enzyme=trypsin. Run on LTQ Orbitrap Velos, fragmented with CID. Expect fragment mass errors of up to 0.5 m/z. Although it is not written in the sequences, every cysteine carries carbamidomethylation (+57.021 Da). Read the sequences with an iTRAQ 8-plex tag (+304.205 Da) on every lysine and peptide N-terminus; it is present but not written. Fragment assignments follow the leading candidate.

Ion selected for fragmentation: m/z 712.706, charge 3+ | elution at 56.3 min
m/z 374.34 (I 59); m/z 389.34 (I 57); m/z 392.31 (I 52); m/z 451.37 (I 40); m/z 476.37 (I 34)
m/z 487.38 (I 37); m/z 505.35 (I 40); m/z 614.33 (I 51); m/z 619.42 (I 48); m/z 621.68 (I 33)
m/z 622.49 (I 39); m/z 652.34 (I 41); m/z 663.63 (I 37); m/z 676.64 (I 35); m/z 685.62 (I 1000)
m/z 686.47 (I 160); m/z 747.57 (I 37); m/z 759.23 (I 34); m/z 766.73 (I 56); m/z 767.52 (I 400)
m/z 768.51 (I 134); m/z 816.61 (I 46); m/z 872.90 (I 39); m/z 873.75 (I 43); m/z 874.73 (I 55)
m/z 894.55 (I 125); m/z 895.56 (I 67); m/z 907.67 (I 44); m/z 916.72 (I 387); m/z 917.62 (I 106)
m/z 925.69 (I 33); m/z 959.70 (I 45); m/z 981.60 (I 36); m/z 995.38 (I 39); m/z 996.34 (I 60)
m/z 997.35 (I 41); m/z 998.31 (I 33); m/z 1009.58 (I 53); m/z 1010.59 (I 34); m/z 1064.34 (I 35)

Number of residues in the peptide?
15 amino acid residues.

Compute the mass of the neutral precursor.
Computed: 2135.096 Da. Method: (m/z − 1.00728) × 3.

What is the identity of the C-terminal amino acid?
That is arginine (R).

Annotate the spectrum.
389.34 (y3 +TIR), 619.42 (y5 +TE), 747.57 (y6 +Q), 374.34 (y6++), 894.55 (y7 +F), 1009.58 (y8 +D), 685.62 (y11++ +GFR), 816.61 (y13++ +FD), 392.31 (b1 +S), 767.52 (b4 +IFD), 874.73 (b12++), 981.60 (b14++ +TI), 487.38 (b2-H2O), 768.51 (b4 isotope), 895.56 (y7 isotope), 1010.59 (y8 isotope)

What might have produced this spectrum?
SIFDGFRDFQTETIR
Assignment confidence: almost certain
Other possibilities: -

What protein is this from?
UBX domain-containing protein 7 (Ubxn7, A6IRS3, Rattus norvegicus), residues 107 to 121; number of other genes with the same peptide: 1.

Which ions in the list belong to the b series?
b1, b4, b12 and b14.

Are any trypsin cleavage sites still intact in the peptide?
Missed cleavage count: 1; located after R7.